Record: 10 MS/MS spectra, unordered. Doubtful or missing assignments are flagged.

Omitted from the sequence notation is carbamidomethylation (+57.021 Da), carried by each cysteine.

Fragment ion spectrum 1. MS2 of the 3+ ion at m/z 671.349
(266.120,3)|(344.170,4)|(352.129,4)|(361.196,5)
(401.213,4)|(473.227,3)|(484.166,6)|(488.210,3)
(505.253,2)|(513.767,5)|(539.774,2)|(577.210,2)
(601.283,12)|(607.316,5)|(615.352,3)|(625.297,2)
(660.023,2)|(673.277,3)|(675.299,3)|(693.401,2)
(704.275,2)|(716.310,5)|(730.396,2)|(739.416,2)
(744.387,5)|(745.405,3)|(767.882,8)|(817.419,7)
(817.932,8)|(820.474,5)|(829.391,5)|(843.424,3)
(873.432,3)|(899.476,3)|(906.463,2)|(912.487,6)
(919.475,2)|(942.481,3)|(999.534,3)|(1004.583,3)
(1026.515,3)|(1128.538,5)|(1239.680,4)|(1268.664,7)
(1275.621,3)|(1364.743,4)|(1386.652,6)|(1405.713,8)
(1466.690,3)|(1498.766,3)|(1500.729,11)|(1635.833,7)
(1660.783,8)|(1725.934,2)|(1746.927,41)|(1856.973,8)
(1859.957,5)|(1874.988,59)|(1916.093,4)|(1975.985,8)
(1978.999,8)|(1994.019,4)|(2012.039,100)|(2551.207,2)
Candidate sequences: no confident match

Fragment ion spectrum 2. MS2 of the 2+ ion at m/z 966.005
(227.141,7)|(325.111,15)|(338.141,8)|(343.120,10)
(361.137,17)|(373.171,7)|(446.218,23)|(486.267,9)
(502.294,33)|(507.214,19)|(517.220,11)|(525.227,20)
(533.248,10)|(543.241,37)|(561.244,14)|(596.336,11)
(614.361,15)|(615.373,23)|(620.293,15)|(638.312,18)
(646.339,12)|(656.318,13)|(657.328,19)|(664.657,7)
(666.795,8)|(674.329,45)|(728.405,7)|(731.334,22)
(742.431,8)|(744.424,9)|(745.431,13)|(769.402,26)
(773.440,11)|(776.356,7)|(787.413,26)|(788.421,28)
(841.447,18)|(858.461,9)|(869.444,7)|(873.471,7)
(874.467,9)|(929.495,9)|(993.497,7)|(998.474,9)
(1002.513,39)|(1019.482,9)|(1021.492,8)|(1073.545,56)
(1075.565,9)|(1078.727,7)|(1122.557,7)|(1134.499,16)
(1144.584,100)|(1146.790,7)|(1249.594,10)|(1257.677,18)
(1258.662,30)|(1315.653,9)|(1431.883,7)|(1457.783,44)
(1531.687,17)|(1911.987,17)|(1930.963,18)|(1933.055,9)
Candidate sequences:
- N(+0.98)GSTISLLAAEEEINQLK, very strong
Monoisotopic mass: 1929.9895 Da | Bonds covered: 11 of 17 | Source protein: Mitochondria-eating protein (Spata18, Q0P557)
Ion assignments:
  343.120 b(4)-H2O
  361.137 b(4)
  502.294 y(4)
  543.241 b(6)-H2O
  561.244 b(6)
  615.373 y(5)
  646.339 a(7)
  656.318 b(7)-H2O
  674.329 b(7)
  744.424 y(6)
  769.402 b(8)-H2O
  787.413 b(8)
  858.461 b(9)
  873.471 y(7)
  929.495 b(10)
  1002.513 y(8)
  1073.545 y(9)
  1144.584 y(10)
  1257.677 y(11)
  1457.783 y(13)

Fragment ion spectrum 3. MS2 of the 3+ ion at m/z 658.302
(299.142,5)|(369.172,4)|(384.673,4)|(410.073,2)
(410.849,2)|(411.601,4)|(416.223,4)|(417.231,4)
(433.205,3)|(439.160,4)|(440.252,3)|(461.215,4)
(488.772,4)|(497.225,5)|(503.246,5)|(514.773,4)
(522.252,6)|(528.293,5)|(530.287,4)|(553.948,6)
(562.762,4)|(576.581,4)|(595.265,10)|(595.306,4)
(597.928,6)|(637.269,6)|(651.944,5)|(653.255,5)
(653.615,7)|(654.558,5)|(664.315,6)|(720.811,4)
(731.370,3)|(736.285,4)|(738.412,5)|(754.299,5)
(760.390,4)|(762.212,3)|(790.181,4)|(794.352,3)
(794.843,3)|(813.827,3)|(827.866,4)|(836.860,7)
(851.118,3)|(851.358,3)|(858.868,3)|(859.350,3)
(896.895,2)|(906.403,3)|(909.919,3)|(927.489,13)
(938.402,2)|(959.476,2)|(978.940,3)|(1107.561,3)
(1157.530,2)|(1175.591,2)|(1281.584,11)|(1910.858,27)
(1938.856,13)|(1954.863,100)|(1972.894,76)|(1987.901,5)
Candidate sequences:
- QKEFDPTITDGSLSGPSR with a calcium ion in place of two protons (+37.947 Da); the site is not settled, weak
Ion assignments:
  369.172 b(3)-NH3
  416.223 y(4)
  522.252 b(9)-NH3++
  720.811 y(14)++
  760.390 y(8)
  794.352 y(15)++
  858.868 y(16)++
  959.476 b(8)

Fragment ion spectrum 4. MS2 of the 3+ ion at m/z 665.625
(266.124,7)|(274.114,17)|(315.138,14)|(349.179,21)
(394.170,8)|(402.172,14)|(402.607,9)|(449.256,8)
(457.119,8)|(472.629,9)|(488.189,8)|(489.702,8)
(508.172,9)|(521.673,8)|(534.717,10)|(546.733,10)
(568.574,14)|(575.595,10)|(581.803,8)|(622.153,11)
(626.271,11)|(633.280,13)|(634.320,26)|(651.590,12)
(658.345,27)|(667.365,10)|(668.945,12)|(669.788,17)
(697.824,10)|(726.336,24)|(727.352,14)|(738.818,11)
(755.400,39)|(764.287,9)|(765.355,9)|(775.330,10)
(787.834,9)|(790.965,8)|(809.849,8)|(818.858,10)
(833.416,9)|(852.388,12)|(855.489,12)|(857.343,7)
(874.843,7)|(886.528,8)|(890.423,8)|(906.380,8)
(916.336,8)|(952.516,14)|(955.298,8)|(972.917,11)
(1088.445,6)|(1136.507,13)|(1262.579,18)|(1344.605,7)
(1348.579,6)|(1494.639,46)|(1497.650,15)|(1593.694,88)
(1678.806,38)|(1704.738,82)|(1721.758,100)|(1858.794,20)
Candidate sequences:
- SWQVEEDEDKDWVSSR, very weak
Ion assignments:
  274.114 b(2)
  349.179 y(3)
  402.172 b(3)
  488.189 internal DEDK
  634.320 y(5)
  738.818 y(12)-H2O++
  852.388 y(14)-H2O++
  857.343 b(7)-NH3
  1348.579 y(11)-NH3
  1494.639 y(12)
  1593.694 y(13)
  1704.738 y(14)-NH3
  1721.758 y(14)

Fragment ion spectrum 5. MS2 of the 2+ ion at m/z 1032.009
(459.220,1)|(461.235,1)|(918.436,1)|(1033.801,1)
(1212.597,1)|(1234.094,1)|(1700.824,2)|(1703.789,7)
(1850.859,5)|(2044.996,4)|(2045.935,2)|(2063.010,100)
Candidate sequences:
- IVFPVDFVTGDKFDENAK with a sodium ion in place of a proton (+21.982 Da) (unlocalised), weak
Ion assignments:
  461.235 y(4)
  1212.597 b(11)
  1703.789 y(15)
  1850.859 y(16)
  2063.010 prec

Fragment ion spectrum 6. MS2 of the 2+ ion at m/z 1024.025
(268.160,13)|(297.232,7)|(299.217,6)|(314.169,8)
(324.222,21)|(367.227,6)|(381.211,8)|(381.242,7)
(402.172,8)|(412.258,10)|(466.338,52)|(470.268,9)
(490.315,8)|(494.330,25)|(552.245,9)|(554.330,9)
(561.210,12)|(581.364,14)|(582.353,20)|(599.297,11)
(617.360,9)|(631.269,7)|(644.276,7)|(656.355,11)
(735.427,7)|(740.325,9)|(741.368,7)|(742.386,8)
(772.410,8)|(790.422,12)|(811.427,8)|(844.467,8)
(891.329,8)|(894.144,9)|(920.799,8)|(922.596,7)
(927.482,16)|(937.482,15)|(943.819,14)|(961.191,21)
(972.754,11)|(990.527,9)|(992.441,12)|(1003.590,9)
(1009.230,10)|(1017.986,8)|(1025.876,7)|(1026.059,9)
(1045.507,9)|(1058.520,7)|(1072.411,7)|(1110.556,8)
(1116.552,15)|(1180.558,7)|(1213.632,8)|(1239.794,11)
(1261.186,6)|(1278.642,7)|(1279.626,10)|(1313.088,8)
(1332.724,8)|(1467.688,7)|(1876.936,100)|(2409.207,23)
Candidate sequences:
- GLPLISSTYGMVSAAYTSTK, strong
Monoisotopic mass: 2046.0343 Da | Bonds covered: 9 of 19 | Source protein: Perilipin-3 (Plin3, Q9DBG5)
Ion assignments:
  268.160 b(3)
  381.242 b(4)
  466.338 a(5)
  494.330 b(5)
  581.364 b(6)
  599.297 y(5)
  741.368 y(7)
  927.482 y(9)
  1058.520 y(10)
  1876.936 y(18)

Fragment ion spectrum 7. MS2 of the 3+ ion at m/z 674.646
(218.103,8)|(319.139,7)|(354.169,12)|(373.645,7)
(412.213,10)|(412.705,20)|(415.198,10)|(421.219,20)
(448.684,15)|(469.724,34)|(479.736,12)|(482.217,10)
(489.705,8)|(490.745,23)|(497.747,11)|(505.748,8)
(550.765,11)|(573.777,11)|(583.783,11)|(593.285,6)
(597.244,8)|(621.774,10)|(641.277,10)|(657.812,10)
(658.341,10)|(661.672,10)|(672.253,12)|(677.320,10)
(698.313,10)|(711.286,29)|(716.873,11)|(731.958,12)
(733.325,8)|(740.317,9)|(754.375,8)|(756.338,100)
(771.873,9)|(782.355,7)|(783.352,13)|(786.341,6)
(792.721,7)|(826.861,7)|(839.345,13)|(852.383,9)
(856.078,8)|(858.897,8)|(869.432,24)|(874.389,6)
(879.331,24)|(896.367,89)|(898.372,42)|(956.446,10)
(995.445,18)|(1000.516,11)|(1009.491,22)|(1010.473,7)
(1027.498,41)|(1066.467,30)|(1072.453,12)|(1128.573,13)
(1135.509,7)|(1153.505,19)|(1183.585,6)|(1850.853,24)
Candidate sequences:
- YLHNNNISAVGQNDFCR, very strong
Monoisotopic mass: 2020.9174 Da | Bonds covered: 9 of 16 | Source protein: Decorin (Dcn, P28654)
Ion assignments:
  448.684 y(7)++
  469.724 b(8)-H2O++
  482.217 y(3)
  489.705 y(8)-NH3++
  505.748 b(9)-NH3++
  583.783 b(11)-NH3++
  597.244 y(4)
  711.286 y(5)
  756.338 b(6)
  839.345 y(6)
  852.383 b(7)-NH3
  869.432 b(7)
  879.331 y(7)-NH3
  896.367 y(7)
  956.446 b(8)
  995.445 y(8)
  1009.491 b(9)-H2O
  1010.473 b(9)-NH3
  1027.498 b(9)
  1066.467 y(9)
  1135.509 y(10)-H2O
  1153.505 y(10)
  1183.585 b(11)

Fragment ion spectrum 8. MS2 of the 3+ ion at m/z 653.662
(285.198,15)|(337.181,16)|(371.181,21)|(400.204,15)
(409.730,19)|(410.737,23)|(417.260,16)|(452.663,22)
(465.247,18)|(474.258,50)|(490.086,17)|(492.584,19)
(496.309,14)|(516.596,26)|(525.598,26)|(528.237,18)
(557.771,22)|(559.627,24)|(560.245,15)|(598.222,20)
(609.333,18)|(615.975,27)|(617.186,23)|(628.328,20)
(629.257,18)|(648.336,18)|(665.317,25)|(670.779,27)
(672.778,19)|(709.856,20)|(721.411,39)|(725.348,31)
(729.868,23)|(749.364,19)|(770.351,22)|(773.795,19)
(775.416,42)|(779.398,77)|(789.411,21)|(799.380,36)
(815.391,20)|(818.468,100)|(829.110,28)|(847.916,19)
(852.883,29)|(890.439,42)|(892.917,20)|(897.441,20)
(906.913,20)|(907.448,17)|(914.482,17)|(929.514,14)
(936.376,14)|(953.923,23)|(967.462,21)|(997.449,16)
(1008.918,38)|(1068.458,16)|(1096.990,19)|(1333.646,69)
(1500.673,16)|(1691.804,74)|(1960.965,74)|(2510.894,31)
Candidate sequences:
- GPLCLQEVDEPPQHALR, strong
Monoisotopic mass: 1957.9680 Da | Bonds covered: 7 of 16 | Source protein: Phosphatidylethanolamine-binding protein 1 (Pebp1, P70296)
Ion assignments:
  409.730 y(7)++
  465.247 y(8)-H2O++
  474.258 y(8)++
  496.309 y(4)
  709.856 y(12)++
  721.411 y(6)
  818.468 y(7)
  897.441 b(8)
  1691.804 y(14)

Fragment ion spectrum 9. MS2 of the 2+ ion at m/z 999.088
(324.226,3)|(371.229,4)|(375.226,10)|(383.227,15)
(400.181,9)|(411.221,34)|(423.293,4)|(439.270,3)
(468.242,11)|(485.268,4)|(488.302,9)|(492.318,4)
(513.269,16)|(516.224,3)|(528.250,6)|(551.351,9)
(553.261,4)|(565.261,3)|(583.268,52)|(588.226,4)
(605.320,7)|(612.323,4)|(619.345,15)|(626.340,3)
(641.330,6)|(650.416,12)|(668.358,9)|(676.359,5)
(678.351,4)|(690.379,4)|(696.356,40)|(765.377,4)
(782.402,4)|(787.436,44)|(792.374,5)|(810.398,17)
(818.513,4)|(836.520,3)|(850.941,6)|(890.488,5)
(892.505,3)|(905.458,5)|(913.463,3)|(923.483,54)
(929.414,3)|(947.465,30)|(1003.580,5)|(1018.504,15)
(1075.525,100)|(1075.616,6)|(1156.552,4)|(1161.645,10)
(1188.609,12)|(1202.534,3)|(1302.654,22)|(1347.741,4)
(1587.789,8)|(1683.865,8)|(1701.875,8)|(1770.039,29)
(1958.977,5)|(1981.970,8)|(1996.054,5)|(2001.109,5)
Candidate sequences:
- VQPLLVSVSALTLATETVR, strong
Monoisotopic mass: 1996.1568 Da | Bonds covered: 8 of 18 | Source protein: T-complex protein 1 subunit delta (Cct4, P80315)
Ion assignments:
  551.351 b(5)
  605.320 y(5)
  650.416 b(6)
  676.359 y(6)
  818.513 b(8)-H2O
  836.520 b(8)
  890.488 y(8)
  1003.580 y(9)
  1161.645 y(11)
  1347.741 y(13)
  1770.039 y(17)

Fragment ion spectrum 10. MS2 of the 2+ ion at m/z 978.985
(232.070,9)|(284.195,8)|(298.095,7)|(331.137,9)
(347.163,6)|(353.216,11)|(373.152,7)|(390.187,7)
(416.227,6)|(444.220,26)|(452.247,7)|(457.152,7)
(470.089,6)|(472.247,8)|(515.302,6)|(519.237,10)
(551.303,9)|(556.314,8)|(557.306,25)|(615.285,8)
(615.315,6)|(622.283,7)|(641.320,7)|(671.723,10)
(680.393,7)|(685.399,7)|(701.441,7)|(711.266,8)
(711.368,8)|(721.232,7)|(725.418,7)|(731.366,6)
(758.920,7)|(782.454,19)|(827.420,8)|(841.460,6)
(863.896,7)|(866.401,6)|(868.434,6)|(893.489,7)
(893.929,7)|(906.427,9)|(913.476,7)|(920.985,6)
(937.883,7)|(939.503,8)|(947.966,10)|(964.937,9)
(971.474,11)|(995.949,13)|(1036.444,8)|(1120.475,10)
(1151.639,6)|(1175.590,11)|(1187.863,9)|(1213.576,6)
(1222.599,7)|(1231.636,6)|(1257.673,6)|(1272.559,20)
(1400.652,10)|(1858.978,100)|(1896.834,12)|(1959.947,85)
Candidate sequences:
- VACLIKPS(+79.97)VSISFNGER, very weak
- VACLIKPSVS(+79.97)ISFNGER, very weak
- VACLIKPSVSIS(+79.97)FNGER, very weak
Same sequence; the site is what is uncertain.
Ion assignments for the first candidate:
  331.137 b(3)
  416.227 a(4)
  444.220 b(4)
  557.306 b(5)
  622.283 y(5)
  685.399 b(6)
  782.454 b(7)
  827.420 b(15)++
  893.929 y(15)++
  1231.636 b(11)-NH3
  1272.559 y(11)
  1400.652 y(12)

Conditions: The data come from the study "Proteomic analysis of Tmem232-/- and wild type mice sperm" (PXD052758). The sample is from Mus musculus. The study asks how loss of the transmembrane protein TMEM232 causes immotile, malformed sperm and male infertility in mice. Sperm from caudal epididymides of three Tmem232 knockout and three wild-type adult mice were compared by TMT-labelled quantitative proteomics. The proteins had been digested by trypsin. Instrument used: timsTOF Pro. Note that fragments of known charge are reported as if singly charged.